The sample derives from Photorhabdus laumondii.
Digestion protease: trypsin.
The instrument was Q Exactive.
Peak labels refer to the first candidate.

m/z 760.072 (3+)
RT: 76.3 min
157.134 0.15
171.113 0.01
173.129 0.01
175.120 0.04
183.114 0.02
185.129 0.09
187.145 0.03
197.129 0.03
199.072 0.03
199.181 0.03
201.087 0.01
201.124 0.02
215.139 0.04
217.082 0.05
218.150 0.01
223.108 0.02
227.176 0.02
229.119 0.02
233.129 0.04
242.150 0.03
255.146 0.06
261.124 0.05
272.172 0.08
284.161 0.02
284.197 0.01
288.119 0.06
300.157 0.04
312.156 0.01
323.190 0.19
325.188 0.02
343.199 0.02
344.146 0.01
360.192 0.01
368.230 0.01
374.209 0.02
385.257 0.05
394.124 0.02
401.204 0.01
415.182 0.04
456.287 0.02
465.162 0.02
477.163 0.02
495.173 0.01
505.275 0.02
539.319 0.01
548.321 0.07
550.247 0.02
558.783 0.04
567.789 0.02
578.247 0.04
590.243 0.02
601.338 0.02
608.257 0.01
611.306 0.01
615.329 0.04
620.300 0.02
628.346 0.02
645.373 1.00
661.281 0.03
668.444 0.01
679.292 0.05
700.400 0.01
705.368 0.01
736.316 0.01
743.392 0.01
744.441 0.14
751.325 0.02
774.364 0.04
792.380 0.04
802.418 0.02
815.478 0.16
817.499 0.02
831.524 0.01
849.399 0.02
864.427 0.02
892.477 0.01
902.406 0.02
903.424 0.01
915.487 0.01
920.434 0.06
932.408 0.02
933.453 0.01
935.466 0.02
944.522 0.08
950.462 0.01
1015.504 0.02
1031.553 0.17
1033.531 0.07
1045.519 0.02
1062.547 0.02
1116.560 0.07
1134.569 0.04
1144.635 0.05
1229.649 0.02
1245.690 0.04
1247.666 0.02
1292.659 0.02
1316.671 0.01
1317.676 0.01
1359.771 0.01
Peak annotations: a2 at 157.134; int(AV) at 171.113; int(LS-CO) at 173.129; y1 at 175.120; int(LS-H2O) at 183.114; b2 at 185.129; int(TL-CO) at 187.145; int(VP) at 197.129; int(SE-H2O) at 199.072; int(EA) at 201.087; int(LS) at 201.124; int(TL) at 215.139; int(SE) at 217.082; int(LD) at 229.119; int(PY-CO) at 233.129; int(LQ) at 242.150; y2-NH3 at 255.146; int(PY) at 261.124; y2 at 272.172; int(SEA) at 288.119; b3 at 300.157; y5++ at 323.190; int(TLQ-H2O) at 325.188; int(TLQ) at 343.199; int(LDD) at 344.146; int(VPY) at 360.192; y3-NH3 at 368.230; int(PYL) at 374.209; y3 at 385.257; int(DDY) at 394.124; int(LSEA) at 401.204; b4 at 415.182; int(TLQL) at 456.287; int(DDYT) at 495.173; y4 at 548.321; a5 at 550.247; b5 at 578.247; y5-NH3 at 628.346; y5 at 645.373; b6-H2O at 661.281; b6 at 679.292; y6 at 744.441; b7-H2O at 774.364; b7 at 792.380; y7 at 815.478; b8 at 920.434; y8 at 944.522; b9-H2O at 1015.504; y9 at 1031.553; b9 at 1033.531; b10-H2O at 1116.560; b10 at 1134.569; y10 at 1144.635; b11-H2O at 1229.649; y11 at 1245.690; b12-H2O at 1316.671; b12-H2O M+1 at 1317.676
Best hit: ALDDYTLQLTLSEAVPYLPR - 99%
Modifications: none; Monoisotopic mass: 2277.1893 Da; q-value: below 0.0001; Species: Photorhabdus laumondii